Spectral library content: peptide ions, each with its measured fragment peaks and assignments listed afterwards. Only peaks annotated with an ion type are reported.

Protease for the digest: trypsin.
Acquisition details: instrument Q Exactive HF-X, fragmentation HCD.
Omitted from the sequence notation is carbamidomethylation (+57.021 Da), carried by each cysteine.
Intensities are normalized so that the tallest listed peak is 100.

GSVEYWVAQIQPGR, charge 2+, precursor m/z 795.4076
136.076 31 imm(Y)
159.092 17 imm(W)
175.120 26 y1
201.124 16 int. VE-CO
226.119 38 b3-H2O
229.118 19 int. VE
244.130 15 b3
329.194 94 y3
350.150 12 int. YW
355.162 9 b4-H2O
373.174 21 b4
457.253 39 y4
508.239 8 a5
518.224 9 b5-H2O
536.234 10 b5
570.338 25 y5
698.397 31 y6
704.308 10 b6-H2O
722.322 11 b6
769.433 100 y7
868.504 75 y8
1054.581 70 y9
1217.645 29 y10
1346.689 10 y11
Confidence in the match: almost certain